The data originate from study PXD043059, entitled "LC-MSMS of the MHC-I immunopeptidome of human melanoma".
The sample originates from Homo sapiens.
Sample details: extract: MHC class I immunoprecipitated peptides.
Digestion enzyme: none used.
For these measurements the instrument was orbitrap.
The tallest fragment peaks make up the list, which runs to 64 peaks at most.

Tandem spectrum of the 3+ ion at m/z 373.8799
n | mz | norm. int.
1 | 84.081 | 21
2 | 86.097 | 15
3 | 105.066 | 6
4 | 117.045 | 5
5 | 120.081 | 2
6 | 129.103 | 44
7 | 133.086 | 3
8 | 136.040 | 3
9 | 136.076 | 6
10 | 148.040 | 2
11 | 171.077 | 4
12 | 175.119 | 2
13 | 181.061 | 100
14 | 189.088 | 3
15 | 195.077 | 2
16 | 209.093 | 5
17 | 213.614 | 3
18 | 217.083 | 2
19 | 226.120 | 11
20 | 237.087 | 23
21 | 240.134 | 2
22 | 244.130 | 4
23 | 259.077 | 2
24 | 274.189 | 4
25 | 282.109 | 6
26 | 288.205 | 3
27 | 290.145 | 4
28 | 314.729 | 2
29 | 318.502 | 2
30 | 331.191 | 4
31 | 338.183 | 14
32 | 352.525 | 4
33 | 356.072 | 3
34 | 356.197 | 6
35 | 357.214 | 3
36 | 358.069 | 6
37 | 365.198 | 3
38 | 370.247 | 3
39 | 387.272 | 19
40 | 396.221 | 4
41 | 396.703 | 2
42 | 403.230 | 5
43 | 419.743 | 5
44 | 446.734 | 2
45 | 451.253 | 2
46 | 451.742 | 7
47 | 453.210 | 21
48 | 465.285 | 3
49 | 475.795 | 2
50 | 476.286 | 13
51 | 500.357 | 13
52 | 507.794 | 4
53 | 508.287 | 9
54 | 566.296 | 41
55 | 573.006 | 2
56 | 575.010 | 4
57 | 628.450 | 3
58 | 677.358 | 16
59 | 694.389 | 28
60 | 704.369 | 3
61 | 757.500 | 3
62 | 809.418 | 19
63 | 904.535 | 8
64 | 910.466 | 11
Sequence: SQM(ox)EKIVRI
ID confidence: 90%
Modified residues: oxidation on M3
Elemental formula: C47H86N14O15S
Theoretical neutral mass: 1118.6118 Da
Matched intensity: 18%
Bonds covered: 6 of 8
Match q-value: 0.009
Protein match: Aspartate aminotransferase, cytoplasmic (GOT1, P17174)
Location: 286-294
Stretches of unproven order: S1-Q2, R8-I9
Fragment ions: y(2)+ (288.21), y(3)+ (387.27), y(4)+ (500.36), y(5)+ (628.45), y(5)++ (314.73), y(6)+ (757.50), y(7)+ (904.54), y(3)-NH3+ (370.25), y(8)-H2O++ (507.79), y(8)-NH3++ (508.29), Imm-K-NH3 (84.08), Imm-L/I (86.10)